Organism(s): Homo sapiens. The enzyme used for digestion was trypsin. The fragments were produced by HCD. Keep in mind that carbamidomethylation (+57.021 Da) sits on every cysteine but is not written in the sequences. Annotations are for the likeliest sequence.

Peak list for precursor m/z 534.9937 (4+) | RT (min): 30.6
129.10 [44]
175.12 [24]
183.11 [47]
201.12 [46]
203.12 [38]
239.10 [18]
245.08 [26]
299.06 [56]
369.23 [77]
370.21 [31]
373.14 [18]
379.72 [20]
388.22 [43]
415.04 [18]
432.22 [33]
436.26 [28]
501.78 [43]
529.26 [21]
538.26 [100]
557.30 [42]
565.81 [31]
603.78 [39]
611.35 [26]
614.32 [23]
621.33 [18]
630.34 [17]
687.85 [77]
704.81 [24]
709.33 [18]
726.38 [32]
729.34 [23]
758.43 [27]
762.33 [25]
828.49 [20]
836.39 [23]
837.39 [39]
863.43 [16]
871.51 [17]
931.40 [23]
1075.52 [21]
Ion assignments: 175.12 = y(1); 245.08 = int(ED); 369.23 = y(3); 370.21 = b(4)-H2O; 388.22 = b(4); 432.22 = y(7)²⁺; 529.26 = y(9)-H2O²⁺; 538.26 = y(9)²⁺; 603.78 = y(10)²⁺; 611.35 = y(5); 614.32 = b(6); 704.81 = y(12)²⁺; 726.38 = y(6); 729.34 = b(7); 762.33 = y(13)²⁺; 863.43 = y(7); 931.40 = b(9); 1075.52 = y(9)
Best hit: KTASPEDSDMPDHDLEPPR [99%]
Modifications: none
Chemical formula: C88H137N25O35S
Theoretical neutral mass: 2135.9430 Da
Mass error: +1.3 ppm
Bond coverage: 10 of 18
Protein's organism: Homo sapiens
Measured neutral mass: 2135.946 Da